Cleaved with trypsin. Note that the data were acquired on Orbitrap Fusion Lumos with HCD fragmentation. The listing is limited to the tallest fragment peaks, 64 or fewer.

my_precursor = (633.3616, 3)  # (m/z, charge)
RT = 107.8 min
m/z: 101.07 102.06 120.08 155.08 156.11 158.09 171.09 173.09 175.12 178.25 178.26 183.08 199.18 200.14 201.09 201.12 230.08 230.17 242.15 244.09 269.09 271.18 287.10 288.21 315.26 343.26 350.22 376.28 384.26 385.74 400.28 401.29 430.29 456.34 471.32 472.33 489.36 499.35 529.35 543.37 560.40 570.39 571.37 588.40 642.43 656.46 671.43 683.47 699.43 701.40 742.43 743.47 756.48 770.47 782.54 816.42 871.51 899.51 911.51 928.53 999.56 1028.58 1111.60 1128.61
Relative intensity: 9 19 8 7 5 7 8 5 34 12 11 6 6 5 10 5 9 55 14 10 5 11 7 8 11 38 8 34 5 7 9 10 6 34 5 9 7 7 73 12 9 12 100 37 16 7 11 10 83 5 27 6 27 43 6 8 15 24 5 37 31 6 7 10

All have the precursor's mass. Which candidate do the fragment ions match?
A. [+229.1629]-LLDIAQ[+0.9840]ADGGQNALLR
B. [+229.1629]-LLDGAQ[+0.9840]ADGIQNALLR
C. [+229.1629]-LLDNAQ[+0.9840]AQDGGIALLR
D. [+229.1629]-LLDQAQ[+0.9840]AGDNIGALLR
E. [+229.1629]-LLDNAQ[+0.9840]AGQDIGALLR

Answer: D

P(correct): 0.99
Peak identities: 175.12 = y1 | 288.21 = y2 | 401.29 = y3 | 472.33 = y4 | 529.35 = y5 | 642.43 = y6 | 756.48 = y7 | 871.51 = y8 | 928.53 = y9 | 999.56 = y10 | 1128.61 = y11 | 343.26 = b1 | 456.34 = b2 | 571.37 = b3 | 699.43 = b4 | 770.47 = b5 | 899.51 = b6 | 158.09 = y1-NH3 | 271.18 = y2-NH3 | 384.26 = y3-NH3 | 911.51 = y9-NH3 | 315.26 = a1 | 543.37 = a3 | 671.43 = a4 | 173.09 = internal AQ[+0.9840]-CO | 201.09 = internal AQ[+0.9840] | 230.08 = internal DN | 242.15 = internal IGA | 244.09 = internal DQ | 287.10 = internal GDN | 101.07 = Q immonium | 230.17 = intact tag